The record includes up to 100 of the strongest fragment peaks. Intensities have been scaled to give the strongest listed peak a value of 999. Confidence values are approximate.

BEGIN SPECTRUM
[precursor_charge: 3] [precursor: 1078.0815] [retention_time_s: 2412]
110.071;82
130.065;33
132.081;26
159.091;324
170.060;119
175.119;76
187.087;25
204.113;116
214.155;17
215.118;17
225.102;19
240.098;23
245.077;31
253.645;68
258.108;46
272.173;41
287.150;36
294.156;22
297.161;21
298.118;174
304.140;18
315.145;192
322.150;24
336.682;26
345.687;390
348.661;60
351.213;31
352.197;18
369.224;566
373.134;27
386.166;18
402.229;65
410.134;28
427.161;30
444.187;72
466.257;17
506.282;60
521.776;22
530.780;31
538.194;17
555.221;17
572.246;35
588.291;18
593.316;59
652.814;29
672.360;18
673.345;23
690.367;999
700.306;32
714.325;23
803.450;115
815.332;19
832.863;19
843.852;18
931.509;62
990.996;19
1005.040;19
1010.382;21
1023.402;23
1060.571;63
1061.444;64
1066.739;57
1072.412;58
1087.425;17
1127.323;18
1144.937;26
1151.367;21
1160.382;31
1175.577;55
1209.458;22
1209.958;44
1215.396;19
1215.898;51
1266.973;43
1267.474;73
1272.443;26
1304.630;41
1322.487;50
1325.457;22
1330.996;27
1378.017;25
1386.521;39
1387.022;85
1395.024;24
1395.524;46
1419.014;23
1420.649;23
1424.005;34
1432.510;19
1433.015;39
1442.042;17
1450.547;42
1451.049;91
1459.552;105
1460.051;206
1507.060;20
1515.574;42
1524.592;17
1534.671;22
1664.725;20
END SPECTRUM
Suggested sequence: WQEQQDEDEDEDEDDEDEQIPSHPPR and a sodium ion in place of a proton (+21.982 Da), position not fixed by the fragments
Est. probability: 0.90
Protein: Glycinin G4 (GY4, P02858) | Location: 276-301
Peak labels: 690.367: y6; 369.224: y3; 345.687: y6^2; 159.091: imm W; 1460.051: y24^2 isotope; 315.145: b2; 298.118: b2-17; 803.450: y7; 1459.552: y24^2; 1451.049: y24-17^2; 1387.022: y23-17^2 isotope; 110.071: imm H; 175.119: y1; 1267.474: y21^2 isotope; 444.187: b3; 253.645: y4^2; 402.229: y7^2; 931.509: y8; 506.282: y4; 593.316: y5; 1072.412: parent-17^3; 1175.577: y10; 1322.487: y22-17^2; 1395.524: y23^2 isotope; 258.108: internal QE; 1209.958: y20^2 isotope; 1266.973: y21^2; 1450.547: y24-18^2; 272.173: y2; 1304.630: y11; 1433.015: b23^2 isotope; 1386.521: y23-17^2; 287.150: a2; 572.246: b4; 1424.005: b23-17^2; 700.306: b5; 351.213: y3-18; 530.780: y9^2; 245.077: internal DE; 427.161: b3-17; 652.814: y11^2; 1330.996: y22^2; 373.134: internal QDE; 336.682: y6-18^2; 1144.937: y19^2; 322.150: internal PSH; 1395.024: y23^2; 673.345: y6-17; 240.098: internal QE-18; 1209.458: y20^2; 521.776: y9-18^2; 1534.671: y13; 297.161: y5^2; 1432.510: b23^2; 815.332: b6; 588.291: y10^2; 352.197: y3-17; 672.360: y6-18; 304.140: internal PSH-18; 386.166: internal QEQ; 1087.425: y18^2; 555.221: b4-17; 466.257: y8^2

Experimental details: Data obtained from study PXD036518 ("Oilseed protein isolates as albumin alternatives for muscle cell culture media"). Recorded for this sample: organism: Glycine max; material: soybean protein isolate; extract: alkaline extraction, acid precipitation, soluble at pH 7.2, ultrafiltration 3 kDa. The sample was digested using trypsin. Acquisition details: instrument Orbitrap Exploris 480, fragmentation HCD.